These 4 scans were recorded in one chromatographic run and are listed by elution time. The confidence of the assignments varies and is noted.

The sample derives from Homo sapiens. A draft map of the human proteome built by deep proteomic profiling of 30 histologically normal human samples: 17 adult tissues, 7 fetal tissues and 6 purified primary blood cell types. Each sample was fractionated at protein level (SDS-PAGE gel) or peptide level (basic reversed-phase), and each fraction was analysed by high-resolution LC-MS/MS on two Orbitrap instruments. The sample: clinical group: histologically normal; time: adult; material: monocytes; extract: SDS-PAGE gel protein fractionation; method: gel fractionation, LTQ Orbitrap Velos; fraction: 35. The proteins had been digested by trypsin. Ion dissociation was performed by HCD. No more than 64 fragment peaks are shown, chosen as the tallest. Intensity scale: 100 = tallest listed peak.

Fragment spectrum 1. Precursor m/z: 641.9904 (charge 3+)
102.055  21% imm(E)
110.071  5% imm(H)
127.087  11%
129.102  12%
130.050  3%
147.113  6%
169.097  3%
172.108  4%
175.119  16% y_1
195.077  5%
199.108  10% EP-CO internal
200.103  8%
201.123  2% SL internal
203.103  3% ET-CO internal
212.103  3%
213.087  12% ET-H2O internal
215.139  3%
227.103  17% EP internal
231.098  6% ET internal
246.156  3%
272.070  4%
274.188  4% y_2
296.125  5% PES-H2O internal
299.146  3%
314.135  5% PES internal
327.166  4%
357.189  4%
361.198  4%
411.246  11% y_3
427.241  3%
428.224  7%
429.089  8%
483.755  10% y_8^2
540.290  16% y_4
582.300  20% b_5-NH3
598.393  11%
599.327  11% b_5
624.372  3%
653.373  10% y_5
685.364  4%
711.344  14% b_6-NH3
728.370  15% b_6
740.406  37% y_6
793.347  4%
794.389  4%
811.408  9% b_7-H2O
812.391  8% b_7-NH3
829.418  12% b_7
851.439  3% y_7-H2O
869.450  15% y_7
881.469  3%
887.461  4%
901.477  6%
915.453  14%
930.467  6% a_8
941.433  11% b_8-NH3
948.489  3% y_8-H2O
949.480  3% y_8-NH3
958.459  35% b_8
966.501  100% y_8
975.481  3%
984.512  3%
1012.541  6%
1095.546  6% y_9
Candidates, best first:
1. [Carbamyl]-RAEAKETEPESLEHVR (confidence 65%)
2. RAEAK[Carbamyl]ETEPESLEHVR (confidence 30%)
Localization is not certain.
Source protein: Apolipoprotein B receptor (APOBR, Q0VD83)
Precursor neutral mass: 1922.949 Da

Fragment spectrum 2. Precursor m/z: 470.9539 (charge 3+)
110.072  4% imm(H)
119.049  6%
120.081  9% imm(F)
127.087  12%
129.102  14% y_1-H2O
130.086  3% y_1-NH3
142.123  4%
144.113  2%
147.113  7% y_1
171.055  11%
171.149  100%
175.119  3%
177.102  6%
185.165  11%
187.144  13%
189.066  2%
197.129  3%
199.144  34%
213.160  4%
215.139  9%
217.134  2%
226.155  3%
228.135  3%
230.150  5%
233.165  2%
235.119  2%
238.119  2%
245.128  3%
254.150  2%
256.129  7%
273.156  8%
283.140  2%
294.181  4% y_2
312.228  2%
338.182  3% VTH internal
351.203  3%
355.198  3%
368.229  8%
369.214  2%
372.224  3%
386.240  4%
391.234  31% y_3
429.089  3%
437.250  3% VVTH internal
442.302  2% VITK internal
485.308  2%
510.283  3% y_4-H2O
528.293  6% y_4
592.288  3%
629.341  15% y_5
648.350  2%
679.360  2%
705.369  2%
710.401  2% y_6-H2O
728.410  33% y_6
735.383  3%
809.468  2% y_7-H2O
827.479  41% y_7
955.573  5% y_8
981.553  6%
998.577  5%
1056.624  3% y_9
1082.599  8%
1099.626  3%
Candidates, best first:
1. [Carbamyl]-VVITKVVTHPFK (confidence 50%)
2. VVITK[Carbamyl]VVTHPFK (confidence 50%)
Localization is not certain.
Source protein: NADPH oxidase 2 (CYBB, P04839)
Precursor neutral mass: 1409.840 Da

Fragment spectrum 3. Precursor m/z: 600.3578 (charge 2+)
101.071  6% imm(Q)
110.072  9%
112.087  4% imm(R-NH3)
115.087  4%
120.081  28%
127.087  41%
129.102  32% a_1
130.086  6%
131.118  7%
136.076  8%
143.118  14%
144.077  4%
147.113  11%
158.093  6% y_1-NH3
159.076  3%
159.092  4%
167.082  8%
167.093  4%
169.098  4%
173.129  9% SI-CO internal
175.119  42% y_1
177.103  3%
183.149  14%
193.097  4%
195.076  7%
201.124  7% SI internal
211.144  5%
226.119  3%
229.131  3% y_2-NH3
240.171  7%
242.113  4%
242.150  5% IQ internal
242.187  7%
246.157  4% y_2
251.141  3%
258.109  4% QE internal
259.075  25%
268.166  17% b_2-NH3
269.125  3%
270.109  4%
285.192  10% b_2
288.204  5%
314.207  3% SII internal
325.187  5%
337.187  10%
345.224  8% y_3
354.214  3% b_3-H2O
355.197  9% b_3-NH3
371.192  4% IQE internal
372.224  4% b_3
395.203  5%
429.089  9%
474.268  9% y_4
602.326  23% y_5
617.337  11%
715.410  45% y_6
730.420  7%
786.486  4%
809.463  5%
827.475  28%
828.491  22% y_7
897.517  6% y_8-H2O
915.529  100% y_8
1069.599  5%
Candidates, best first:
1. [Carbamyl]-LKSIIQEVAR (confidence 99%)
Modifications: carbamylation on the N-terminus
Source protein: Protein disulfide-isomerase TMX3 (TMX3, Q96JJ7)
Precursor neutral mass: 1198.701 Da

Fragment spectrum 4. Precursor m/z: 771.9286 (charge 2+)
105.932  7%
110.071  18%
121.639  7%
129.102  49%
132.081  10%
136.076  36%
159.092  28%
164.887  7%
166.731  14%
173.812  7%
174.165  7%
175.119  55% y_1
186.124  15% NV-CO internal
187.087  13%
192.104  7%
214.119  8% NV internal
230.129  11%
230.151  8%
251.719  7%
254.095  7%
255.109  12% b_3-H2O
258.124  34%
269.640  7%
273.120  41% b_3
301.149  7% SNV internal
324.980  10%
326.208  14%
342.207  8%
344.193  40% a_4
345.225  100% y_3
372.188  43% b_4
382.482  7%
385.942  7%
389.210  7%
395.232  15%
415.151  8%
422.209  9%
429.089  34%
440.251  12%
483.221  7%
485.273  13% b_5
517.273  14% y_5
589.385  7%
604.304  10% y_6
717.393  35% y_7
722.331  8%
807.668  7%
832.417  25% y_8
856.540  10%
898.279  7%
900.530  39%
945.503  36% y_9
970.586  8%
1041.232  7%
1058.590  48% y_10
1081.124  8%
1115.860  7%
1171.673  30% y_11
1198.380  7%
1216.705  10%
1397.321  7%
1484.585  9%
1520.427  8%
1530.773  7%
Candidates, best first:
1. ASNVILLDLSGN[Deamidated]GLR (confidence 99%)
Modifications: deamidation on N12
Source protein: Leucine-rich repeat-containing protein 25 (LRRC25, Q8N386)
Precursor neutral mass: 1541.843 Da